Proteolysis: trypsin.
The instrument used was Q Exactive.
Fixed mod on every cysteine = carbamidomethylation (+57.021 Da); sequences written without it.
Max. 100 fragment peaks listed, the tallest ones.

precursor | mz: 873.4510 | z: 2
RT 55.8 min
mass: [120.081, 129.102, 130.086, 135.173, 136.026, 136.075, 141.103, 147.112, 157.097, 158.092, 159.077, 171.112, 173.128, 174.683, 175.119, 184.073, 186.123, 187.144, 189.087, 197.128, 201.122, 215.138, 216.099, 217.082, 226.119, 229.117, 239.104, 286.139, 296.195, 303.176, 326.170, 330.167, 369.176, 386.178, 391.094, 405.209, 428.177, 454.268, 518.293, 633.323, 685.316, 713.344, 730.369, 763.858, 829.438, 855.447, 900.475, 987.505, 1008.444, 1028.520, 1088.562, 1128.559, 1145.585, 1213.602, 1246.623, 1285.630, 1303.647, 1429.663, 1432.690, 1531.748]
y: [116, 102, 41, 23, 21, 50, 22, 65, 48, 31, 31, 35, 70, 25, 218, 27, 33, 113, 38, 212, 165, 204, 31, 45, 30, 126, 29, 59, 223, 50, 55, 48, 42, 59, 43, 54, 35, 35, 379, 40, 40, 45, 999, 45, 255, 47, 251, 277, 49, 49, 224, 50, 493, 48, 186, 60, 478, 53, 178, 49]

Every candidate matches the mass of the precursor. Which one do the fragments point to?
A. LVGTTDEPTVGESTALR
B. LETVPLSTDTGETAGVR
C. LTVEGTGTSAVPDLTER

The answer is C. The b and y ion matches total 1 for A, 2 for B and 15 for C.

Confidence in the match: very high, 99%
Identified fragments: y1-NH3 = 158.092 | GT internal = 159.077 | AV internal = 171.112 | TV-CO internal = 173.128 | y1 = 175.119 | a2 = 187.144 | TS internal = 189.087 | b2-H2O = 197.128 | TV internal = 201.122 | b2 = 215.138 | GTG internal = 216.099 | VE internal = 229.117 | VEG internal = 286.139 | b3-H2O = 296.195 | PDL internal = 326.170 | TVE internal = 330.167 | y3 = 405.209 | y4 = 518.293 | y5 = 633.323 | y6-NH3 = 713.344 | y6 = 730.369 | y7 = 829.438 | y8 = 900.475 | y9 = 987.505 | y10 = 1088.562 | y11-NH3 = 1128.559 | y11 = 1145.585 | y12 = 1246.623 | y13-H2O = 1285.630 | y13 = 1303.647 | y14 = 1432.690 | y15 = 1531.748